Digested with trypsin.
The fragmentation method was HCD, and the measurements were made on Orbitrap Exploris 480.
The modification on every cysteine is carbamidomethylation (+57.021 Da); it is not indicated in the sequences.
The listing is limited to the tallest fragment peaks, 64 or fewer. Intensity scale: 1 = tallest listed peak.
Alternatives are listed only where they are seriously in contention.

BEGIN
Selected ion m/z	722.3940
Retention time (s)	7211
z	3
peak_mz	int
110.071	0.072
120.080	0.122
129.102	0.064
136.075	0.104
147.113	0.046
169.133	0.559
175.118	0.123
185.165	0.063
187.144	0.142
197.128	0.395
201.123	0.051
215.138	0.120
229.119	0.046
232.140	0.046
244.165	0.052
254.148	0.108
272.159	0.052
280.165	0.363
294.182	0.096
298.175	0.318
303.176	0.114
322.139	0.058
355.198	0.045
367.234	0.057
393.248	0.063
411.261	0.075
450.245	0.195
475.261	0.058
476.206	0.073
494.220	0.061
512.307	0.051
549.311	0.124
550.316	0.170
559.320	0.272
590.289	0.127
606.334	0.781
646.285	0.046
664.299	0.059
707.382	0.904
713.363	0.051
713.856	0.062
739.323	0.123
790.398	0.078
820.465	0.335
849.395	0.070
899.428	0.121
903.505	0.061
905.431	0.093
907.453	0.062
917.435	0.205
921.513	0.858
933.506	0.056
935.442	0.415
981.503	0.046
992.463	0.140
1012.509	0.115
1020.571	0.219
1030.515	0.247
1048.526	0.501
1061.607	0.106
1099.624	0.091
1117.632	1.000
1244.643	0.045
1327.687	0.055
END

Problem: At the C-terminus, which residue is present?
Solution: Arginine, symbol R.

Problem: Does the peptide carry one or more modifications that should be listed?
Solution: No, none to report.

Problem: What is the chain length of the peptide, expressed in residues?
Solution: The peptide has 22 residues.

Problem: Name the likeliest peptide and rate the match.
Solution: {"YGTATSTGPVIPVTLTGVFGAR": "firm, 99%"}

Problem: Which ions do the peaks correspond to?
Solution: 1117.632: y11, 707.382: y7, 921.513: y9, 606.334: y6, 169.133: internal PV-CO, 1048.526: b11, 935.442: b10, 197.128: internal PV, 280.165: internal PVT-H2O, 820.465: y8, 298.175: internal PVT, 559.320: y11++, 1030.515: b11-H2O, 1020.571: y10, 917.435: b10-H2O, 450.245: y4, 550.316: y11-H2O++, 187.144: internal TL-CO, 549.311: y5, 739.323: b8, 175.118: y1, 120.080: imm F, 215.138: internal TL, 303.176: y3, 254.148: internal GPV, 136.075: imm Y, 1099.624: y11-H2O, 411.261: internal IPVT, 907.453: a10, 494.220: b5, 903.505: y9-H2O, 322.139: b3, 367.234: internal GPVI, 1327.687: b14-H2O, 272.159: internal LTG, 512.307: internal PVTLT, 201.123: internal VT, 355.198: internal TGPV, 1244.643: b13
Probable co-eluting peptide: IDAQDDFVSALSDSIDSGVGR, 3+, precursor 723.01. Ions: 229.119: b2, 232.140: y2, 475.261: y5, 590.289: y6, 790.398: y8, 905.431: y9, 992.463: y10